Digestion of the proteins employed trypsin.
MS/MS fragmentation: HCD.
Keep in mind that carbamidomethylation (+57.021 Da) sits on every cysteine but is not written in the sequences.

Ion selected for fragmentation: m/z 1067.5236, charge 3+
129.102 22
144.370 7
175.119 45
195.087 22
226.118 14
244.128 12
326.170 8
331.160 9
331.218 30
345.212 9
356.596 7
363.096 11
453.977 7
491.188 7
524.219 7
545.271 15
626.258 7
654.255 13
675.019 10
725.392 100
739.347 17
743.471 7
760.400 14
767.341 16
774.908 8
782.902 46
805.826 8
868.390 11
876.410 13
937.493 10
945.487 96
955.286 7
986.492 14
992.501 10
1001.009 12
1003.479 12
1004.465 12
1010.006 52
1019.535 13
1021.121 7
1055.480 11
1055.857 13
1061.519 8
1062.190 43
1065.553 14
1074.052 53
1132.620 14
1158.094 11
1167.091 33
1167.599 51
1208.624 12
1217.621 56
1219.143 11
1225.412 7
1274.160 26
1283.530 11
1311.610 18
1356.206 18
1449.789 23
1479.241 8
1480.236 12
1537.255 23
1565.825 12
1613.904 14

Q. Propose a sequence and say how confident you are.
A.
  KDSCYLTWKEPLDDGGSVITNYVVERR [0.99]

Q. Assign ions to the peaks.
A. 175.119 = y1, 331.218 = y2, 1449.789 = y13, 725.392 = y13²⁺, 782.902 = y14²⁺, 945.487 = y17²⁺, 1010.006 = y18²⁺, 1074.052 = y19²⁺, 1167.091 = y20²⁺, 1217.621 = y21²⁺, 1274.160 = y22²⁺, 1479.241 = y25²⁺, 244.128 = b2, 331.160 = b3, 491.188 = b4, 654.255 = b5, 767.341 = b6, 868.390 = b7, 1311.610 = b10, 876.410 = b14²⁺, 1019.535 = y8-NH3, 1132.620 = y9-NH3, 1001.009 = y18-H2O²⁺, 1065.553 = y19-NH3²⁺, 1158.094 = y20-H2O²⁺, 1208.624 = y21-H2O²⁺, 226.118 = b2-H2O, 626.258 = a5, 739.347 = a6, 1061.519 = parent-H2O³⁺, 326.170 = internal PLD, 363.096 = internal DSC, 524.219 = internal SCYL, 545.271 = internal TWKE, 1167.599 = y20²⁺ iso1